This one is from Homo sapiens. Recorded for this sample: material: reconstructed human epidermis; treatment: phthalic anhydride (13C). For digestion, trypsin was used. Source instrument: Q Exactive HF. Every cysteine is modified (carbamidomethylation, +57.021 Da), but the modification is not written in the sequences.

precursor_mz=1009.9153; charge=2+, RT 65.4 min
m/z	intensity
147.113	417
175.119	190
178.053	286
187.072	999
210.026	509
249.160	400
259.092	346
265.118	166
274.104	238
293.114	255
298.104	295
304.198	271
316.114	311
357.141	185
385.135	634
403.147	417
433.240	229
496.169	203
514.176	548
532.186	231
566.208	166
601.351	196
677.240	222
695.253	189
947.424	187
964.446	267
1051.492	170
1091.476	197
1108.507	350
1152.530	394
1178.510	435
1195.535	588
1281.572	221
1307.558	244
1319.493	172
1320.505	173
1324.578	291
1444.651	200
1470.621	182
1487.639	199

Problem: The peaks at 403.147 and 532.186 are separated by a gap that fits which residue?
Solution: Taking the difference yields 129.039, in agreement with glutamate (E), residue mass 129.043.

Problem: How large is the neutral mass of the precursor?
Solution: The calculation (m/z − 1.00728) × 2 returns 2017.816 Da.

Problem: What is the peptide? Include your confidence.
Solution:
1) ESGEEYESGSGSNSWER[+0.9840]K (prob. 0.90)

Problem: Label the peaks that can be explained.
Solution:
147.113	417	y1
175.119	190	n/a
178.053	286	n/a
187.072	999	int GE
210.026	509	n/a
249.160	400	n/a
259.092	346	int EE
265.118	166	int EY-CO
274.104	238	b3
293.114	255	int EY
298.104	295	int GEE-H2O
304.198	271	y2
316.114	311	int GEE
357.141	185	n/a
385.135	634	b4-H2O
403.147	417	b4
433.240	229	y3
496.169	203	n/a
514.176	548	b5-H2O
532.186	231	b5
566.208	166	n/a
601.351	196	n/a
677.240	222	b6-H2O
695.253	189	b6
947.424	187	y8-NH3
964.446	267	y8
1051.492	170	n/a
1091.476	197	y10-NH3
1108.507	350	y10
1152.530	394	n/a
1178.510	435	y11-NH3
1195.535	588	y11
1281.572	221	n/a
1307.558	244	y12-NH3
1319.493	172	n/a
1320.505	173	n/a
1324.578	291	y12
1444.651	200	n/a
1470.621	182	y13-NH3
1487.639	199	y13

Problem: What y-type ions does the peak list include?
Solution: y1, y2, y3, y8, y10, y11, y12 and y13.